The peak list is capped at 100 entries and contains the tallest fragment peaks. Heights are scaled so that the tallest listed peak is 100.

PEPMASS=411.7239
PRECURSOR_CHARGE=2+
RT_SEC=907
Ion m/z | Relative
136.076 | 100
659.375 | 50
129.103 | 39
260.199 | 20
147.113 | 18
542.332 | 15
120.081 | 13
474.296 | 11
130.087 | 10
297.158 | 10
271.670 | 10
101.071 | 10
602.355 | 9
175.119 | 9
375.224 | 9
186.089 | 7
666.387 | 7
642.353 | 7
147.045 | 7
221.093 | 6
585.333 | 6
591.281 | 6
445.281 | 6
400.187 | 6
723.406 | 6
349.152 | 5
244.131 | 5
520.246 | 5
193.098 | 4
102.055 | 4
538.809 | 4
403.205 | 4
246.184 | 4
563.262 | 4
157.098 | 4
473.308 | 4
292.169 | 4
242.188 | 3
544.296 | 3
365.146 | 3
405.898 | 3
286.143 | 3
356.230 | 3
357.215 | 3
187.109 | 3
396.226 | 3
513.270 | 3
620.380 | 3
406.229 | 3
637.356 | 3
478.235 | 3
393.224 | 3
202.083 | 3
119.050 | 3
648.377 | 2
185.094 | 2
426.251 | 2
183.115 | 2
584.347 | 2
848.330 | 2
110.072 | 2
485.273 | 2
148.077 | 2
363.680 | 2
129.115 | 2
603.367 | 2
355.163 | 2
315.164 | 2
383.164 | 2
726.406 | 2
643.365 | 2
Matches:
- YGQVDIK, 85%
- YGQVDLK, 15%
Mass alone cannot separate the I and L versions.
Mods: none | Formula: C37H59N9O12 | Error: +6.0 ppm | Share of listed intensity explained: 61% | Stretches of unproven order: none
Fragment annotation, taking the likeliest candidate:
147.11 → y1 +K
260.20 → y2 +I
375.22 → y3 +D
474.30 → y4 +V
602.36 → y5 +Q
659.38 → y6 +G
221.09 → b2 +YG
349.15 → b3 +Q
129.10 → y1-H2O
130.09 → y1-NH3
242.19 → y2-H2O
357.22 → y3-H2O
584.35 → y5-H2O
585.33 → y5-NH3
642.35 → y6-NH3
193.10 → a2
186.09 → int GQ
400.19 → int GQVD
101.07 → imm(Q)
136.08 → imm(Y)
Apparently also in the isolation window: KDEFATPAQVK (3+), giving b2 244.13, y2 246.18, y4 445.28, b4 520.25, y5 542.33, b5 591.28

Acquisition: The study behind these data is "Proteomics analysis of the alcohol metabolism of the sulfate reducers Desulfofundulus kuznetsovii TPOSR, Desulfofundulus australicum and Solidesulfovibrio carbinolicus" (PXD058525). Label-free proteomics of sulfate-reducing bacteria grown on different alcohols as electron donors, with lactate as a non-alcohol control, to identify the alcohol dehydrogenases and aldehyde oxidoreductases used. Desulfofundulus kuznetsovii TPOSR was grown on methanol, ethanol, propanediols, butanol, pentanol and heptanol, with and without cobalt and vitamin B12. Desulfofundulus australicum and Solidesulfovibrio carbinolicus were grown on methanol, ethanol and lactate, in biological triplicates. Experimental condition: material: cells; genotype: wild type; treatment: electron donor: methanol; dose: 20 mM; medium: sulfate basal medium with cobalt and vitamin B12; time: mid-exponential phase. Digested with trypsin. Spectra were recorded on Orbitrap Exploris 480 using HCD fragmentation.